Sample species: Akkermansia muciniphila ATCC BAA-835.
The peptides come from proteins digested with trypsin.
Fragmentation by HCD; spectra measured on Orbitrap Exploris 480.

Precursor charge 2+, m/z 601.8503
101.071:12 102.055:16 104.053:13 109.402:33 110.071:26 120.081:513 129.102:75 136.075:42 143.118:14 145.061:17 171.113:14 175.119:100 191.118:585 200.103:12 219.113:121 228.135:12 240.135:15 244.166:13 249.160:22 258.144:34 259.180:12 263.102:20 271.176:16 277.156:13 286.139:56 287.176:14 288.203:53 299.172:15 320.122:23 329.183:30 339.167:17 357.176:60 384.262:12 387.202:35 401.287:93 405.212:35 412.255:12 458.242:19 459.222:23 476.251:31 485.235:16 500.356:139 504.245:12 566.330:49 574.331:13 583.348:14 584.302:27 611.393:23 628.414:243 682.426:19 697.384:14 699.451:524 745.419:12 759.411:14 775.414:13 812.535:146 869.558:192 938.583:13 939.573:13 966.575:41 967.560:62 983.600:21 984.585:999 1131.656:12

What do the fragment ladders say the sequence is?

In neutral form, the 2+ precursor at m/z 601.8503 has a mass of 1201.686 Da.

In the y series, reading runs from the C-terminus and begins at water plus a proton (19.018):
y1 175.119: +156.101 = R
y2 288.203: +113.084 = L/I
y3 401.287: +113.084 = L/I
y4 500.356: +99.069 = V
y5 628.414: +128.058 = Q
y6 699.451: +71.037 = A
y7 812.535: +113.084 = L/I
y8 869.558: +57.023 = G
y9 984.585: +115.027 = maybe D
y10 1131.656: +147.071 = F
Subtract the last y ion from the whole peptide (MH+): 71.04 = A

Starting from a proton (1.007), the b series reads from the N-terminus:
b2 219.113: +218.106 = a mass that would fit A + F
b ion 504.245: +285.132 = a mass that would fit E + R, or V + W

So far the sequence reads AF[115.027]GLAQVLLR, with masses in place of the unread parts. L = Leu or Ile.

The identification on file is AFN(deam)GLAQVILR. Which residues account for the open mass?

N(deam) accounts for the 115.027 gap (calc. 115.027).
Calculated mass 1201.682 Da; observed 1201.686 Da.

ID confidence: confident, 99%
Fragment annotation: 101.07 -> immonium Q, 120.08 -> immonium F, 143.12 -> internal GL-CO, 171.11 -> internal GL, 175.12 -> y1, 191.12 -> a2, 200.10 -> internal AQ, 219.11 -> b2, 228.14 -> internal QV, 263.10 -> internal FN(deam), 271.18 -> y2-NH3, 286.14 -> internal N(deam)GL, 288.20 -> y2, 299.17 -> internal AQV, 320.12 -> internal FN(deam)G, 357.18 -> internal N(deam)GLA, 384.26 -> y3-NH3, 401.29 -> y3, 412.26 -> internal LAQV, 476.25 -> a5, 500.36 -> y4, 504.25 -> b5, 566.33 -> y10++, 611.39 -> y5-NH3, 628.41 -> y5, 682.43 -> y6-NH3, 699.45 -> y6, 812.54 -> y7, 869.56 -> y8, 967.56 -> y9-NH3, 984.59 -> y9, 1131.66 -> y10